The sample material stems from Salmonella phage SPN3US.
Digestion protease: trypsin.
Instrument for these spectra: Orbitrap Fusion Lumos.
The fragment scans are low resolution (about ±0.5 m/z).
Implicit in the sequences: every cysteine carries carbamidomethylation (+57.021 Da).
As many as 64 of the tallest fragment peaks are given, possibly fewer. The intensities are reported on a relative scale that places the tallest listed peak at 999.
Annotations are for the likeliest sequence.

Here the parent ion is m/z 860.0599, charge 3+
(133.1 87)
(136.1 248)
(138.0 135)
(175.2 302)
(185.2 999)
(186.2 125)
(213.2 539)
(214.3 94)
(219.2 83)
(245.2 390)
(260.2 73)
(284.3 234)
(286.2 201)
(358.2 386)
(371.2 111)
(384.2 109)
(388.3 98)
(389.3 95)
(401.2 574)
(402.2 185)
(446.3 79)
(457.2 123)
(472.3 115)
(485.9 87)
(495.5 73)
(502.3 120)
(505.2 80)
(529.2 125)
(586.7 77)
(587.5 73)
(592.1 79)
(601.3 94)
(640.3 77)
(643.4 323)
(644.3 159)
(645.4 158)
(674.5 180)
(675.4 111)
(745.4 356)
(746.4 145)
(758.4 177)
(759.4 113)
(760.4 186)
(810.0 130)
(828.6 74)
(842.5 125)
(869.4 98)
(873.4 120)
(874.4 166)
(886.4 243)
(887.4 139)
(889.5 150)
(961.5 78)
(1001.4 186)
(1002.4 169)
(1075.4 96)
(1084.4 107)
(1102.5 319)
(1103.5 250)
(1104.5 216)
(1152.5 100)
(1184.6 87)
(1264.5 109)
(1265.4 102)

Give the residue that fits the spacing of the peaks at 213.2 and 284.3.
With a residue mass of 71.0, alanine (A) matches the gap of 71.1.

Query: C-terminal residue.
Arginine (R).

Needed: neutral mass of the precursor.
2577.158 Da [(m/z − 1.00728) × 3].

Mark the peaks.
175.2  y1
401.2  y3
529.2  y4
643.4  y5
758.4  y6
886.4  y7
1001.4  y8
1102.5  y9
213.2  b2
284.3  b3
358.2  b8++
286.2  y2-H2O
384.2  y3-NH3
869.4  y7-NH3
640.3  b7-H2O
592.1  b12-H2O++
185.2  a2
136.1  imm(Y)
402.2  y3 isotope
644.3  y5 isotope
759.4  y6 isotope
887.4  y7 isotope
1103.5  y9 isotope

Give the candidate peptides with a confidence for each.
LVAM[+15.9949]GGIGHTSCLYTDQDNQPER
Chance of being right: 99%